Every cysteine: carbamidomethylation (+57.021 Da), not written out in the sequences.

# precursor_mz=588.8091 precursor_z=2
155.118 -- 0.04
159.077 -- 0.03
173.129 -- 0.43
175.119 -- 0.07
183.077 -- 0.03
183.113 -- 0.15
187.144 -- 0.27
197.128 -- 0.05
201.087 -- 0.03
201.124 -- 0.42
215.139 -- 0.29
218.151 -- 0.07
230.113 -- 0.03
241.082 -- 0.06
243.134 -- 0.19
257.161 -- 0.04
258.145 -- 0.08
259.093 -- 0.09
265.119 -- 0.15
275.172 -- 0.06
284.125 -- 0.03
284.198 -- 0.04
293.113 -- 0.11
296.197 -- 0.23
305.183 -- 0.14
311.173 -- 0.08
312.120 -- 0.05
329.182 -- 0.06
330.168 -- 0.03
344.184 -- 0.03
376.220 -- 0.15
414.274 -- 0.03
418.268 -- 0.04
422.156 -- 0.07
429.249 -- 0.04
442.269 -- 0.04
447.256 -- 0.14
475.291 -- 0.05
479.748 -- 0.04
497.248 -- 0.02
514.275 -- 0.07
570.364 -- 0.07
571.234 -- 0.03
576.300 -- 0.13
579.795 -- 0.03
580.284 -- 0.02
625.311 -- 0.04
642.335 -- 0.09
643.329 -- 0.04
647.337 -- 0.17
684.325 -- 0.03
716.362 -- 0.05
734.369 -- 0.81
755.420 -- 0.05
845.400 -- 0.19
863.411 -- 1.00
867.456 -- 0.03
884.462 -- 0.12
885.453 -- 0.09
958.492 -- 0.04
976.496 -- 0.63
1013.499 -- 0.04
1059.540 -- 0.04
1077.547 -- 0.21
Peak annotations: none made
Best hit: unidentified

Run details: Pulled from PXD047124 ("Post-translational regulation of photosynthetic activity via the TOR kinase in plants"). Sample source (organism): Nicotiana benthamiana. Conditions of this sample: material: leaf; treatment: biotin labelling; time: 2 h; extract: streptavidin enrichment of biotinylated proteins. Protease: trypsin. Spectra were recorded on Q Exactive using HCD fragmentation.